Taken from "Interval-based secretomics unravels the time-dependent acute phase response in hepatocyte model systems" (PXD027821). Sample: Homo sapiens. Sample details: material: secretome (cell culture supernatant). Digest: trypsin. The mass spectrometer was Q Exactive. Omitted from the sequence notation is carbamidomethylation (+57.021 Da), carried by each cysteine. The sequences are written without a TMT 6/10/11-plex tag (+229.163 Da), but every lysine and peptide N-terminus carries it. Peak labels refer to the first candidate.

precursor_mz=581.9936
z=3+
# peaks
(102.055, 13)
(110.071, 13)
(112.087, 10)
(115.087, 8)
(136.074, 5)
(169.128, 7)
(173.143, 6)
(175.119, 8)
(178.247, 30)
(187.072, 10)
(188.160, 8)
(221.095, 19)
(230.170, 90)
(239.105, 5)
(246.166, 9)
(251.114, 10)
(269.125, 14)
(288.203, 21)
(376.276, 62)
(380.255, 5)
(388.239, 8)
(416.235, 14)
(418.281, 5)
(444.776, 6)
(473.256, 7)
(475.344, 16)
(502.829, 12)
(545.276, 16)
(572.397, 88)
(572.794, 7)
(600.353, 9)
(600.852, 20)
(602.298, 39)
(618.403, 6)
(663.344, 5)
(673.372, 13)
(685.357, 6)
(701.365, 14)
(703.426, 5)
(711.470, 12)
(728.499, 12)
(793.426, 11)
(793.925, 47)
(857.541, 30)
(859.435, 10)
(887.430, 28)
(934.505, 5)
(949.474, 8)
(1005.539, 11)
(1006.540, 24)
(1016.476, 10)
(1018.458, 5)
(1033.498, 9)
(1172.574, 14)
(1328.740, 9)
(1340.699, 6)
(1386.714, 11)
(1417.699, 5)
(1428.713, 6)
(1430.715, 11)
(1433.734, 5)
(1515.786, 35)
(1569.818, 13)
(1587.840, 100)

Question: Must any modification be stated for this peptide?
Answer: No, nothing to report.

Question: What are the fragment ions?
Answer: {"376.276": "y1", "475.344": "y2", "572.397": "y3", "728.499": "y4", "857.541": "y5", "600.353": "y9^2", "1328.740": "y10", "416.235": "b2", "545.276": "b3", "602.298": "b4", "701.365": "b5", "887.430": "b7", "1016.476": "b8", "1172.574": "b9", "711.470": "y4-17", "388.239": "a2", "673.372": "a5", "859.435": "a7", "102.055": "imm E", "112.087": "imm R-17", "230.170": "whole tag"}

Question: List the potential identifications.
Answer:
1. GEEGVGEERPVK | confident

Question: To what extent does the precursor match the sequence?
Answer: The mass error is +1.2 ppm, as the calculated m/z is 581.9929.

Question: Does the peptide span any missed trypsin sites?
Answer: Zero.

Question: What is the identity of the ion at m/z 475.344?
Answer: Ion y2 is the peak at m/z 475.344: the last 2 residues (VK), charge 1+.

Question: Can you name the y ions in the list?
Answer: y1, y2, y3, y4, y5, y9 and y10.